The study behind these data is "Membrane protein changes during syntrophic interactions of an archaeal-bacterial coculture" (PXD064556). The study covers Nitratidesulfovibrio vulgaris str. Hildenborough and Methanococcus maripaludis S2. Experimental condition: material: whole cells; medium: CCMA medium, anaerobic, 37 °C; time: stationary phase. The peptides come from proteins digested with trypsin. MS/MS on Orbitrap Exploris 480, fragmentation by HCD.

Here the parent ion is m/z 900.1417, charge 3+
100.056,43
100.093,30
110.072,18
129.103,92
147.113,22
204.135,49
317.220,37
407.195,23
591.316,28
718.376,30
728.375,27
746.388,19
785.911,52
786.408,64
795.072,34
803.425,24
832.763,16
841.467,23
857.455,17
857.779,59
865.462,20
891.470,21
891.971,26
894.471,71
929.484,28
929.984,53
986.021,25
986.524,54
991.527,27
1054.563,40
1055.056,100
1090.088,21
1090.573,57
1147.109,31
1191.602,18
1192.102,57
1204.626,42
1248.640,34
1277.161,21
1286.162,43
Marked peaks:
m/z 147.113: y1
m/z 204.135: y2
m/z 317.220: y3
m/z 718.376: y8
m/z 929.484: y18 2+
m/z 986.021: y19 2+
m/z 1054.563: y20 2+
m/z 407.195: b3
m/z 591.316: b5
m/z 728.375: b6
m/z 841.467: b7
m/z 1191.602: b22 2+
m/z 129.103: y1-H2O
m/z 1277.161: y24-NH3 2+
m/z 894.471: parent-NH3 3+
m/z 110.072: imm(H)
m/z 929.984: y18 2+ M+1
m/z 986.524: y19 2+ M+1
Peptide call: KYDLAHIESGAIFREHIGGGTELGK (probable, 90%)
Modified residues: none
Elemental formula: C120H188N34O37
Monoisotopic mass: 2697.3875 Da
Mass error: +5.9 ppm
Share of listed intensity explained: 44%
Backbone bonds with an ion: 8 of 24
Source protein: Adenylate kinase (adk, Q72AR0)
Organism: Nitratidesulfovibrio vulgaris
Residues whose order the peaks leave open: K1-D3, L4-A5, E8-I17, G18-E22